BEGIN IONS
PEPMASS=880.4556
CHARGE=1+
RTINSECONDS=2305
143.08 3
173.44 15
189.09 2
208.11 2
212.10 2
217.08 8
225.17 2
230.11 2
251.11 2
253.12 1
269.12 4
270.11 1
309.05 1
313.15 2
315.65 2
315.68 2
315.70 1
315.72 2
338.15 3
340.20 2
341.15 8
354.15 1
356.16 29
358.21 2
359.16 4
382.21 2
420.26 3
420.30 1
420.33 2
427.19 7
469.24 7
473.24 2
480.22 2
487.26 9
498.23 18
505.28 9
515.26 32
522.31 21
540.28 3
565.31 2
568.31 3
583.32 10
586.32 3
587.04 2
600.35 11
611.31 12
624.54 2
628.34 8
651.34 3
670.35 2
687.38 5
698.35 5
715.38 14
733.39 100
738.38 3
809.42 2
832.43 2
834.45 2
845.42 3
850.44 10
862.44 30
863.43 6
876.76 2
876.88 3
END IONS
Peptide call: AASERLSF - firm, 99%
Modifications: none
Elemental formula: C38H61N11O13
Monoisotopic mass: 879.4450 Da
Mass error: +3.7 ppm
Intensity explained: 45%
Residues whose order the peaks leave open: none
Identified fragments:
| m/z | ion |
|---|---|
| 143.08 | b2 |
| 230.11 | b3 |
| 253.12 | y2 |
| 341.15 | b4-H2O |
| 359.16 | b4 |
| 487.26 | a5 |
| 498.23 | b5-NH3 |
| 505.28 | y4-NH3 |
| 515.26 | b5 |
| 522.31 | y4 |
| 600.35 | a6 |
| 611.31 | b6-NH3 |
| 628.34 | b6 |
| 651.34 | y5 |
| 687.38 | a7 |
| 698.35 | b7-NH3 |
| 715.38 | b7 |
| 738.38 | y6 |
| 809.42 | y7 |
| 862.44 | p-H2O |
| 863.43 | p-NH3 |

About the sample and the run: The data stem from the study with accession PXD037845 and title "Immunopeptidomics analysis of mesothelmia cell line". Taxonomy: Homo sapiens. No protease digestion was performed before the peptides were measured. Measured on Orbitrap Fusion.